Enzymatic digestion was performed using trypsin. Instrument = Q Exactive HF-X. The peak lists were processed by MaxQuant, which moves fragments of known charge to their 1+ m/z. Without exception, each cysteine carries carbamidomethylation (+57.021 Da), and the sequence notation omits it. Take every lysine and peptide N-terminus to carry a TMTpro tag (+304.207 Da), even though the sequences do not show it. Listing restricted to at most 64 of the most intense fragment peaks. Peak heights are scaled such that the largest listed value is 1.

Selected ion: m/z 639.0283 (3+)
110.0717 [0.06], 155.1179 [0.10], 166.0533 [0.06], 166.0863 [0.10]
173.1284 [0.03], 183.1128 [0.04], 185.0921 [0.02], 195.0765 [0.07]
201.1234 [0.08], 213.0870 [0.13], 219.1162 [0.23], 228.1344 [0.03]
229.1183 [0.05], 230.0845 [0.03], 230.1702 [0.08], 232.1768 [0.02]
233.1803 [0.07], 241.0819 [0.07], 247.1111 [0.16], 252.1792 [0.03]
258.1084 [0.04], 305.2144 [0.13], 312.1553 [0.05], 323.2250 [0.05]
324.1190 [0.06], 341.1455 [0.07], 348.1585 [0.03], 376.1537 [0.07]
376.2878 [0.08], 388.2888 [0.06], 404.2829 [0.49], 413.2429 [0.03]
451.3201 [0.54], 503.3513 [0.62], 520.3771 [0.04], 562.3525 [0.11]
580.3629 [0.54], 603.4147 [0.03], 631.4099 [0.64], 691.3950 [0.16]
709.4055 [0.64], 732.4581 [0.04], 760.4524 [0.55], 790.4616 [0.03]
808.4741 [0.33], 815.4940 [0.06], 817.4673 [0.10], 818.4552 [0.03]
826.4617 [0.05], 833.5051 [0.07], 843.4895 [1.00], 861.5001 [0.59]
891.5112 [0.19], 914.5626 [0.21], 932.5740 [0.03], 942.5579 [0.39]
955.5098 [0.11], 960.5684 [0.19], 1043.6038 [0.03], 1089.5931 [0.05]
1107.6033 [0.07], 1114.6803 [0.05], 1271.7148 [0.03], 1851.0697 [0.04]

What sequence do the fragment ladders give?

For precursor m/z 639.0283 and charge 3+: neutral mass 1914.063 Da.

y ladder, read from the C-terminal end, beginning with water plus a proton (19.018):
y1 451.3201: +432.3023 = K(+304.21)
y2 580.3629: +129.0428 = E
y3 709.4055: +129.0426 = E
y4 808.4741: +99.0686 = V
y5 955.5098: +147.0357 = M(+15.99)
How far from the last y ion to MH+? 959.56 = residues left unassigned

Beginning at a proton (1.007), read the b ions from the N-terminus:
b1 404.2829: +403.2756 = V with the terminal +304.21
b2 503.3513: +99.0684 = V
b3 631.4099: +128.0586 = Q
b4 760.4524: +129.0425 = E
b5 861.5001: +101.0477 = T
b6 960.5684: +99.0683 = V
b7 1107.6033: +147.0349 = M(+15.99)

The peptide in the match is VVQETVM[Oxidation]VEEK, at 1914.063 Da by calculation.

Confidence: very strong, 99%
Fragment matches: {"int TV-CO": 173.1284, "int TV-H2O": 183.1128, "int TV": 201.1234, "int VM[Oxidation]-CO": 219.1162, "int VQ": 228.1344, "int VE": 229.1183, "int VM[Oxidation]": 247.1111, "int QE": 258.1084, "tag ion": 305.2144, "int TVM[Oxidation]": 348.1585, "int M[Oxidation]VE": 376.1537, "a1": 376.2878, "b1": 404.2829, "y1": 451.3201, "b2": 503.3513, "y2-H2O": 562.3525, "y2": 580.3629, "a3": 603.4147, "b3": 631.4099, "y3-H2O": 691.3950, "y3": 709.4055, "a4": 732.4581, "b4": 760.4524, "y4-H2O": 790.4616, "y4": 808.4741, "a5": 833.5051, "b5-H2O": 843.4895, "b5": 861.5001, "y5-CH4SO": 891.5112, "a6": 932.5740, "b6-H2O": 942.5579, "y5": 955.5098, "b6": 960.5684, "b7-CH4SO": 1043.6038, "b7-H2O": 1089.5931, "b7": 1107.6033, "b9-CH4SO": 1271.7148}